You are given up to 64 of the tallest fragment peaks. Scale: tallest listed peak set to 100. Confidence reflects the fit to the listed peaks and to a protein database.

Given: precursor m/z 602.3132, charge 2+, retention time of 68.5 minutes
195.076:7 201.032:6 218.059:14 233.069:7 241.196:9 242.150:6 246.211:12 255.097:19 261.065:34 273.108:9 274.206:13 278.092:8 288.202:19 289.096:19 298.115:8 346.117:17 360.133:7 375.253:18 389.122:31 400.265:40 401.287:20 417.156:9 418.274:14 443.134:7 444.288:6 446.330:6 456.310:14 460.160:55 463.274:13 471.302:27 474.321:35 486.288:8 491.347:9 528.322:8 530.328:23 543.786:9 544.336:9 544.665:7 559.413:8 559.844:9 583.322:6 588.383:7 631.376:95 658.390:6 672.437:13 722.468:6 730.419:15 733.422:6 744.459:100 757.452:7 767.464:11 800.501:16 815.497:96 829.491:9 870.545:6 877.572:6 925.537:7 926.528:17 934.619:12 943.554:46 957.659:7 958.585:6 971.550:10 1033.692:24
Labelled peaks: 233.069 [a2] | 261.065 [b2] | 288.202 [y2] | 289.096 [int. C(cam)Q] | 360.133 [int. C(cam)QA] | 389.122 [b3] | 401.287 [y3] | 443.134 [b4-NH3] | 460.160 [b4] | 463.274 [y8-H2O 2+] | 530.328 [y4] | 543.786 [y9-NH3 2+] | 631.376 [y5] | 744.459 [y6] | 815.497 [y7] | 925.537 [y8-H2O] | 926.528 [y8-NH3] | 943.554 [y8]
Peptide: (carb)-GC(cam)QALTELLR
Chance of being right: 99%
PTMs: carbamylation on the N-terminus and carbamidomethylation on C2 | Formula: C49H86N16O17S | Calculated monoisotopic mass: 1202.6078 Da | Intensity explained: 53% | Cleavages seen: 7 of 9 | Precursor neutral mass: 1202.612 Da

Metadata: In terms of species, the sample is from Homo sapiens. Sample details: strain: BT-474; material: cultured breast cancer cells; extract: full proteome, hydrophilic strong anion exchange fractionation; fraction: 5. Digested with trypsin. Ion dissociation was performed by HCD.